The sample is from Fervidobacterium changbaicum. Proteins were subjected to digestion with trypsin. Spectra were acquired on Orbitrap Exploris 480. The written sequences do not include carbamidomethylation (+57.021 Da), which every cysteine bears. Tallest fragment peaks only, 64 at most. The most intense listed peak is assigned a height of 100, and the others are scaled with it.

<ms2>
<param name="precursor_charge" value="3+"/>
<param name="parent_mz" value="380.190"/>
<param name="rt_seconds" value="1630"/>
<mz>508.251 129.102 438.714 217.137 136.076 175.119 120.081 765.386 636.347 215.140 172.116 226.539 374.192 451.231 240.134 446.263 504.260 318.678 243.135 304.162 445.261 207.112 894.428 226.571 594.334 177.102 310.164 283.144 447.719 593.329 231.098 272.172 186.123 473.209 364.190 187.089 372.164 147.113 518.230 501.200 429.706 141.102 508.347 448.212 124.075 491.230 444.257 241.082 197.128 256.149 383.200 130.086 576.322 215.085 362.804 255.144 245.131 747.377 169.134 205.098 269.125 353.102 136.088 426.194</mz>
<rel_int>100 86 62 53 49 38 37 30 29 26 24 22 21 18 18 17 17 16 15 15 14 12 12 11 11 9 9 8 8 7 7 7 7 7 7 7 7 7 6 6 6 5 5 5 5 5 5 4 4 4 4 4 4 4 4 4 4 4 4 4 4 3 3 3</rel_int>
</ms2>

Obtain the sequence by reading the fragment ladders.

A precursor at m/z 380.190 with charge 3+ means a neutral mass of 1137.548 Da.

y ions read from the C-terminal end; the starting point is water plus a proton (19.018):
y1 175.119: +156.101 = R
y2 304.162: +129.043 = E
y3 451.231: +147.069 = F
y4 508.251: +57.020 = G
y5 636.347: +128.096 = K
y6 765.386: +129.039 = E
y7 894.428: +129.042 = E
Intact peptide (MH+) less the final y ion: 244.13 = maybe F + P, or L/I + M; order not shown

From these steps alone: <244.13>EEKGFER.

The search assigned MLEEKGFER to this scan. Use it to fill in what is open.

The gap of 244.13 is ML, calculated 244.125.
Calculated mass 1137.549 Da; observed 1137.548 Da.

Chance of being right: 99%
Assignments: imm. F 120.081; y1 175.119; internal GF-CO 177.102; internal KG 186.123; internal GF 205.098; internal LE-CO 215.140; a2 217.137; internal LE 243.135; b2 245.131; y2 304.162; y5-NH3 2+ 310.164; y5 2+ 318.678; precursor-H2O 3+ 374.192; y6 2+ 383.200; y7-H2O 2+ 438.714; y7 2+ 447.719; y3 451.231; y4-NH3 491.230; y8 2+ 504.260; y4 508.251; y5 636.347; y6-H2O 747.377; y6 765.386; y7 894.428